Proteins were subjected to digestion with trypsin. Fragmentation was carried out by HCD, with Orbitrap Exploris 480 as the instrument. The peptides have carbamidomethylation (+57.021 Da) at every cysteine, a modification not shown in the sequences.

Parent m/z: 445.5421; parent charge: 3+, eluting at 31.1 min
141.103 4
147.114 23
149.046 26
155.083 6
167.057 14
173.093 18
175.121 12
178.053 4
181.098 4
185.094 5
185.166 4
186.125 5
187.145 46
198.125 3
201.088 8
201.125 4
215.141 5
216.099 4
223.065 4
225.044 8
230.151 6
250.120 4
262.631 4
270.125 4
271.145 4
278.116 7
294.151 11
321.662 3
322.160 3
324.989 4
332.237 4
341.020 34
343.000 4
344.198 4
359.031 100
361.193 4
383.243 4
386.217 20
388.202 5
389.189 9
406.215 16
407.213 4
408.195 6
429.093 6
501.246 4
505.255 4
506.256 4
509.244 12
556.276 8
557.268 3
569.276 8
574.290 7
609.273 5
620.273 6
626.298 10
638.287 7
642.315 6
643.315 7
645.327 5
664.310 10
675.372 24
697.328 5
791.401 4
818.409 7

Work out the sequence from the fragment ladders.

The precursor, m/z 445.5421 with charge state 3+, has neutral mass 1333.604 Da.

We read the y series from the C-terminus, starting from water plus a proton (19.018):
y1 147.114: +128.096 = K
y2 294.151: +147.037 = M(+15.99)
y3 408.195: +114.044 = N
y4 509.244: +101.049 = T
y5 638.287: +129.043 = E
How far from the last y ion to MH+? 696.32 = a gap, left open

b ions read from the N-terminal end; the starting point is a proton (1.007):
b? 406.215: +405.208 = a gap, left open
b? 569.276: +163.061 = Y
b? 626.298: +57.022 = G

Joining the ladders at b 626.298 and y 638.287: 71.03 = A

From these steps alone: [405.208 Da]YGAETNM[Oxidation]K.

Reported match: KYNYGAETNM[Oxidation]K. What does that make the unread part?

The gap of 405.208 is KYN, calculated 405.201.
Calculated mass 1333.597 Da; observed 1333.604 Da.

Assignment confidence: 0.99
What each peak is: y1 +K (147.114), y2 +M[Oxidation] (294.151), y3 +N (408.195), y4 +T (509.244), y5 +E (638.287), b3 +KYN (406.215), b4 +Y (569.276), b5 +G (626.298), y2-CH4SO (230.151), y3-CH4SO (344.198), y5-CH4SO (574.290), y5-H2O (620.273), y6-CH4SO (645.327), b3-H2O (388.202), b3-NH3 (389.189), b5-NH3 (609.273)